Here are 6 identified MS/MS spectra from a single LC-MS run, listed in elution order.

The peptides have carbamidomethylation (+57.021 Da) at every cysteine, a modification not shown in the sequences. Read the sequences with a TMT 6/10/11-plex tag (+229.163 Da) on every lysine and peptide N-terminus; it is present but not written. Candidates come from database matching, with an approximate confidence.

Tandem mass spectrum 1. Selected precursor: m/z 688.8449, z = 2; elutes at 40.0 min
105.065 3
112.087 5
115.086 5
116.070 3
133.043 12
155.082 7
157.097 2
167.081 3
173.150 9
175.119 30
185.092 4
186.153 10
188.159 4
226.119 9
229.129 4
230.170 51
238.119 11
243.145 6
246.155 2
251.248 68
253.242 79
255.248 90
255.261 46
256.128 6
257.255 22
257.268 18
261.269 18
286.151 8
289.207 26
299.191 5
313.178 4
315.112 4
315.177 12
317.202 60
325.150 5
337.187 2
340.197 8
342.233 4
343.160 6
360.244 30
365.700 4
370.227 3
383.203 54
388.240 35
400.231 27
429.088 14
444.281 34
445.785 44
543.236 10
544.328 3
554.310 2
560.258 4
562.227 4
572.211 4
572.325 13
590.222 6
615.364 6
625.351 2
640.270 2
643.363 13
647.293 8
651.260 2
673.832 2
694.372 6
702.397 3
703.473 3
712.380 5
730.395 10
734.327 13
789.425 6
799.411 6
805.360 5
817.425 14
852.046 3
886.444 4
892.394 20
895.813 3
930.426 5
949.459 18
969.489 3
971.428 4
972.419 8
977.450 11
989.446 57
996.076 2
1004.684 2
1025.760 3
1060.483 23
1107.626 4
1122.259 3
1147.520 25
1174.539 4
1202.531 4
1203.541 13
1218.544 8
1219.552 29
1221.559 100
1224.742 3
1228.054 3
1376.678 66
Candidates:
#1 SAPSASSCPGAR (0.99)
Molecular formula: C52[13C]4H94N17[15N]O20S
Explained intensity: 48%
Fragment ions: 112.09: imm(R-NH3), 133.04: imm(C(cam)), 175.12: y(1), 226.12: internal PGA, 229.13: y(2)-NH3, 230.17: intact tag, 238.12: internal APS-H2O, 246.16: y(2), 256.13: internal APS, 286.15: y(3)-NH3, 289.21: a(1), 315.11: internal CPG, 317.20: b(1), 343.16: internal PSAS, 360.24: a(2), 370.23: b(2)-H2O, 383.20: y(4)-NH3, 388.24: b(2), 400.23: y(4), 543.24: y(5)-NH3, 544.33: a(4), 554.31: b(4)-H2O, 560.26: y(5), 572.33: b(4), 590.22: internal PSASSC, 615.36: a(5), 625.35: b(5)-H2O, 643.36: b(5), 647.29: y(6), 702.40: a(6), 712.38: b(6)-H2O, 730.40: b(6), 734.33: y(7), 789.43: a(7), 799.41: b(7)-H2O, 805.36: y(8), 817.43: b(7), 892.39: y(9), 949.46: a(8), 971.43: y(10)-H2O, 972.42: y(10)-NH3, 977.45: b(8), 989.45: y(10), 1060.48: y(11), 1376.68: parent

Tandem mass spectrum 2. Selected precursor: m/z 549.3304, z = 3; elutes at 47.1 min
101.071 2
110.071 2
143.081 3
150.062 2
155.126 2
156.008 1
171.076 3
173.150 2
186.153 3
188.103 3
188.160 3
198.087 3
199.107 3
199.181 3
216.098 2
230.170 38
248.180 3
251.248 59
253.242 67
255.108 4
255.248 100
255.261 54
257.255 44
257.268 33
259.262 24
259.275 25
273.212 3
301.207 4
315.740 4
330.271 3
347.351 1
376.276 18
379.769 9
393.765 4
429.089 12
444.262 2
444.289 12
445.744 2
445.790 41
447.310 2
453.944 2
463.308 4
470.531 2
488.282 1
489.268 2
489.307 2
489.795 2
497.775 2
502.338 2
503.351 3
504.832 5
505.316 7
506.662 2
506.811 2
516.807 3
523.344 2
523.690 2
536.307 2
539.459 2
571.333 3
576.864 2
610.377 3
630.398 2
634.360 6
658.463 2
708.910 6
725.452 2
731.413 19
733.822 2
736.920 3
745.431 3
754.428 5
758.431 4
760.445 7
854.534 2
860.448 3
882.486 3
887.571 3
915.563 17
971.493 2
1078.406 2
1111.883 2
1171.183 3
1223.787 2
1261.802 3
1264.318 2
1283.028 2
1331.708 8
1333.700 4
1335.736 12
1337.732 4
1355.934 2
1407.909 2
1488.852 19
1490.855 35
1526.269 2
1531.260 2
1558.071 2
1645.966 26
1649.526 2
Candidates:
#1 AKQEPEEK (0.90)
Molecular formula: C64[13C]12H127N14[15N]3O22
Explained intensity: 18%
Fragment ions: 101.07: imm(Q), 230.17: intact tag, 273.21: a(1), 301.21: b(1), 376.28: y(1), 393.77: b(3)²⁺, 505.32: y(2), 506.81: b(5)²⁺, 571.33: b(6)²⁺, 634.36: y(3), 658.46: b(2), 731.41: y(4), 860.45: y(5), 887.57: a(4), 915.56: b(4), 971.49: y(6)-NH3, 1645.97: parent

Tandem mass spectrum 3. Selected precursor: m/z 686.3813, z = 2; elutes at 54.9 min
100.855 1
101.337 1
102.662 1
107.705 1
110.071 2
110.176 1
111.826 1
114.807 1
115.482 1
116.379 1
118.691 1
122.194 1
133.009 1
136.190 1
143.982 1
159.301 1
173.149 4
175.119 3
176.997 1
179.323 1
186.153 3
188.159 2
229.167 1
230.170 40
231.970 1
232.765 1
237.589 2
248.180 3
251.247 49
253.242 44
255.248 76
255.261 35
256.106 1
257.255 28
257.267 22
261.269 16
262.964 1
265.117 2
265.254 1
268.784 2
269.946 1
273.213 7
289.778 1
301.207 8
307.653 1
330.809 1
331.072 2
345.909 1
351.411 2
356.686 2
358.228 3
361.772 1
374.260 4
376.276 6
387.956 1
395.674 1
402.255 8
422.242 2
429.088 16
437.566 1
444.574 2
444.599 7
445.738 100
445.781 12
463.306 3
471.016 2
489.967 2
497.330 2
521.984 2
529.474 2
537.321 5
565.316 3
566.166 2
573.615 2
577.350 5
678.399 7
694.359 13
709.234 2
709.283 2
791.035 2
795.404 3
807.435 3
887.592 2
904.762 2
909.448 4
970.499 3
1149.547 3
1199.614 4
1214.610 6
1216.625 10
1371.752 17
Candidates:
#1 ATYETNSK (0.90)
Molecular formula: C54[13C]8H100N12[15N]2O20
Explained intensity: 21%
From protein: Cytotoxic granule associated RNA binding protein TIA1 (A0A3Q2GKV6)
Protein's organism: Cyprinodon variegatus
Fragment ions: 230.17: intact tag, 273.21: a(1), 301.21: b(1), 374.26: a(2), 376.28: y(1), 402.26: b(2), 463.31: y(2), 537.32: a(3), 565.32: b(3), 577.35: y(3), 678.40: y(4), 694.36: b(4), 795.40: b(5), 807.44: y(5), 909.45: b(6), 970.50: y(6), 1371.75: parent

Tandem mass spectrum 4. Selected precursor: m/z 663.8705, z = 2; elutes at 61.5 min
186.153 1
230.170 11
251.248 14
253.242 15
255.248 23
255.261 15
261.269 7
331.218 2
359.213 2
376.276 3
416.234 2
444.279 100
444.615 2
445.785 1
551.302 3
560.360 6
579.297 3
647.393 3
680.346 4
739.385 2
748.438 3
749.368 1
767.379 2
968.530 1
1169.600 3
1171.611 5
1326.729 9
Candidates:
#1 EGYTSPSK (0.90)
Molecular formula: C53[13C]8H97N11[15N]2O19
Explained intensity: 24%
From protein: Prolyl endopeptidase (A0A3Q2C866)
Protein's organism: Cyprinodon variegatus
Fragment ions: 230.17: intact tag, 331.22: a(1), 359.21: b(1), 376.28: y(1), 416.23: b(2), 551.30: a(3), 560.36: y(3), 579.30: b(3), 647.39: y(4), 680.35: b(4), 739.39: a(5), 748.44: y(5), 749.37: b(5)-H2O, 767.38: b(5), 968.53: y(7), 1326.73: parent

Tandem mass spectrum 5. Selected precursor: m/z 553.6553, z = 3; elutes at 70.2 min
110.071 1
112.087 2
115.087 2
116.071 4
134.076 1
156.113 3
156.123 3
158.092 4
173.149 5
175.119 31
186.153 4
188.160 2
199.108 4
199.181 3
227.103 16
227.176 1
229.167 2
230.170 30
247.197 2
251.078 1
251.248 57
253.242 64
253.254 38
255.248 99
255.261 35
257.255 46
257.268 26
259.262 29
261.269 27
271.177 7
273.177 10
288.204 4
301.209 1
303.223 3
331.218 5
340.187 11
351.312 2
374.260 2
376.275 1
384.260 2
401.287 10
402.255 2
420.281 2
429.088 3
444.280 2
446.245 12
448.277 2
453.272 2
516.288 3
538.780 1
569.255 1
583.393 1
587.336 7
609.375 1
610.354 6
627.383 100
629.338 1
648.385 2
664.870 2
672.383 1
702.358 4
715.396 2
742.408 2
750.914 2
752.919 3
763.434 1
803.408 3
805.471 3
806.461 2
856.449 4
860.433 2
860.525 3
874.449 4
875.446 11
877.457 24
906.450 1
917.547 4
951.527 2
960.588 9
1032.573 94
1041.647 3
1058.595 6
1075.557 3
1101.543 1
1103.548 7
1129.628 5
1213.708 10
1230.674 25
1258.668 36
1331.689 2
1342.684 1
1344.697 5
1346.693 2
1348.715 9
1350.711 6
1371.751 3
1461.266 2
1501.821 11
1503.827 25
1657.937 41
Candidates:
#1 TDKGGDPEIIR (0.99)
Molecular formula: C66[13C]8H125N17[15N]2O23
Explained intensity: 38%
From protein: Serine--tRNA ligase, cytoplasmic (A0A3Q2ECX2)
Protein's organism: Cyprinodon variegatus
Fragment ions: 112.09: imm(R-NH3), 158.09: y(1)-NH3, 175.12: y(1), 230.17: intact tag, 271.18: y(2)-NH3, 288.20: y(2), 303.22: a(1), 331.22: b(1), 340.19: internal PEI, 384.26: y(3)-NH3, 401.29: y(3), 402.26: b(3)²⁺, 446.25: b(2), 453.27: internal PEII, 587.34: internal DKGG, 609.38: y(5)-H2O, 610.35: y(5)-NH3, 627.38: y(5), 664.87: y(10)²⁺, 742.41: y(6), 856.45: y(8), 860.53: b(4), 917.55: b(5), 1032.57: b(6), 1129.63: b(7), 1213.71: y(9), 1230.67: a(8), 1258.67: b(8), 1371.75: b(9)

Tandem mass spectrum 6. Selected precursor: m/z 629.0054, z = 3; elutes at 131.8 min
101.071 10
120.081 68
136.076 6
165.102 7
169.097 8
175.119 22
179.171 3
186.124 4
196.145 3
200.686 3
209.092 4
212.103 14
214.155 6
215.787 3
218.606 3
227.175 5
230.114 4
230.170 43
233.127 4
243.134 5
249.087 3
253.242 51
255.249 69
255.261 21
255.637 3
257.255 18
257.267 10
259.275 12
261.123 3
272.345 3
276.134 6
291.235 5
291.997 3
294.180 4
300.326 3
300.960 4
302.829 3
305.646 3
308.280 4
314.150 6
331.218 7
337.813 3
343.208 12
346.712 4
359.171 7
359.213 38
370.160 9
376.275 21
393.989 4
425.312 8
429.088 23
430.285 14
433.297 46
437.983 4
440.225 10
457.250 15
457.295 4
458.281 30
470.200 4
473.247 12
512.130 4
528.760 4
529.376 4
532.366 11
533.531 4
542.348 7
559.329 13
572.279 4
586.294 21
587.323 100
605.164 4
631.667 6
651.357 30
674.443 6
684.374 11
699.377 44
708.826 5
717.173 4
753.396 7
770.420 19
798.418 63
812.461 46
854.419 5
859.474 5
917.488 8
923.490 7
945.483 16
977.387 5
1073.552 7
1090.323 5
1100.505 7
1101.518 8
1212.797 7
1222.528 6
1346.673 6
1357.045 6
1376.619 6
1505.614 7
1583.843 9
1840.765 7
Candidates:
#1 EVEPNFQLLENPAR (0.99)
Molecular formula: C81[13C]4H134N21[15N]O26
Explained intensity: 52%
From protein: 26S proteasome non-ATPase regulatory subunit 1 (A0A3Q2E1T3)
Protein's organism: Cyprinodon variegatus
Fragment ions: 101.07: imm(Q), 120.08: imm(F), 169.10: internal PA, 175.12: y(1), 212.10: internal PN, 227.18: internal LL, 230.17: intact tag, 243.13: internal LE, 276.13: internal FQ, 331.22: a(1), 343.21: y(3), 359.17: internal PNF, 359.21: b(1), 430.29: a(2), 440.23: y(4)-NH3, 457.25: y(4), 458.28: b(2), 559.33: a(3), 586.29: y(5), 587.32: b(3), 684.37: b(4), 699.38: y(6), 770.42: a(5), 798.42: b(5), 812.46: y(7), 917.49: a(6), 923.49: y(8)-NH3, 945.48: b(6), 1073.55: b(7)

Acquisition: Origin (species): Cyprinodon variegatus. Liver proteins extracted in urea/thiourea/CHAPS by sonication, acetone precipitated, trypsin digested, TMT10-plex labelled, pooled, high-pH reversed-phase fractionated into 8 fractions; nanoLC (EASY-nLC) ESI-MS/MS on LTQ Orbitrap Elite. The sample: run type: fraction series; material: liver; sex: male; TMT mix: 5 ethinyl estradiol 100 ng/L pools and 5 solvent control (DMSO) pools; time: 7 days exposure. The protease used was trypsin. The mass spectrometer used for acquisition was LTQ Orbitrap Elite.